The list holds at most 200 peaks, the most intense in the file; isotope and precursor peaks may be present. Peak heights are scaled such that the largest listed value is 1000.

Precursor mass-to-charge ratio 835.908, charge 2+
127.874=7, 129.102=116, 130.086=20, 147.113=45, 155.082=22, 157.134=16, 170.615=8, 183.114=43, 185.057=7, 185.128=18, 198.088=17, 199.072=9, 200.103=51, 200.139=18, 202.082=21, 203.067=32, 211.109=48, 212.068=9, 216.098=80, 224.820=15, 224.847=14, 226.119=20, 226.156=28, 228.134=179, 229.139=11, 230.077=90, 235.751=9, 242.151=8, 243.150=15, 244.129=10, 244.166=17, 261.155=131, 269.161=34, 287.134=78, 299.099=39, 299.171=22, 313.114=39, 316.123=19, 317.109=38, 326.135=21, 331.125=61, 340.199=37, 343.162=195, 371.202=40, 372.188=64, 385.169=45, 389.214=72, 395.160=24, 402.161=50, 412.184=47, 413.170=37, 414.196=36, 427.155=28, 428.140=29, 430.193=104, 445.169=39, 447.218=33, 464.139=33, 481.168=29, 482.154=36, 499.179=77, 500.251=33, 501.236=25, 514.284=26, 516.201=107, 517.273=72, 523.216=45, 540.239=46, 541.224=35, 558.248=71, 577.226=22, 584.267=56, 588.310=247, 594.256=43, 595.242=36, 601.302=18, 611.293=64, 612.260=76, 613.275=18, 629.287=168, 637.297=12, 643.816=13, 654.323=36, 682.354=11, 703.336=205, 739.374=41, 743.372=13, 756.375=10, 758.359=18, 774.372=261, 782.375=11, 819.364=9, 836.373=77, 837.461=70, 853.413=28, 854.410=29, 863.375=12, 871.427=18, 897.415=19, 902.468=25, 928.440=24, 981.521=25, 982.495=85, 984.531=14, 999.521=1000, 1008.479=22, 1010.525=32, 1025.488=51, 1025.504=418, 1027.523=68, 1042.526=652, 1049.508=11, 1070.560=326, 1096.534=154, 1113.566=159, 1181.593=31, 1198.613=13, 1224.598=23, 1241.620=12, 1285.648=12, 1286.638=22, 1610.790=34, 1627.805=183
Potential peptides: {"LNDSQAPK[+43.0058]ADAQQNK": "90%"}
Calculated mass: 1669.8020 Da; Bonds covered: 12 of 14; Source protein: Immunoglobulin G-binding protein A (spa, P38507); Residues: 85-99; Measured neutral mass: 1669.801 Da; Stretches of unproven order: L1-N2, P7-K8
Peak labels: 147.113 y1, 261.155 y2, 389.214 y3, 517.273 y4, 588.310 y5, 703.336 y6, 774.372 y7, 1042.526 y9, 1113.566 y10, 1241.620 y11, 228.134 b2, 343.162 b3, 430.193 b4, 558.248 b5, 629.287 b6, 129.102 y1-H2O, 130.086 y1-NH3, 244.129 y2-NH3, 371.202 y3-H2O, 372.188 y3-NH3, 500.251 y4-NH3, 928.440 y8-NH3, 1025.504 y9-NH3, 1096.534 y10-NH3, 1224.598 y11-NH3, 211.109 b2-NH3, 326.135 b3-NH3, 412.184 b4-H2O, 413.170 b4-NH3, 540.239 b5-H2O, 541.224 b5-NH3, 612.260 b6-NH3, 200.139 a2, 185.057 int(DS-H2O), 198.088 int(SQ-H2O), 200.103 int(QA), 202.082 int(ND-CO), 203.067 int(DS), 216.098 int(SQ), 230.077 int(ND), 269.161 int(PK[+43.0058]), 287.134 int(SQA), 299.099 int(NDS-H2O), 313.114 int(DSQ-H2O), 317.109 int(NDS), 331.125 int(DSQ), 340.199 int(APK[+43.0058]), 402.161 int(DSQA), 445.169 int(NDSQ), 654.323 int(PK[+43.0058]ADAQ), 229.139 b2 isotope

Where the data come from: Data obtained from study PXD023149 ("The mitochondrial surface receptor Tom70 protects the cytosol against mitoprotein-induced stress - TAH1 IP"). Sample source (organism): Saccharomyces cerevisiae. The sample: material: cell lysate; extract: GFP-Trap immunoprecipitate. Enzymatic digestion was performed using trypsin. Mass spectrometer used: Q Exactive HF. Peaks come from MaxQuant's processed lists, in which most multiply charged fragments are given as 1+.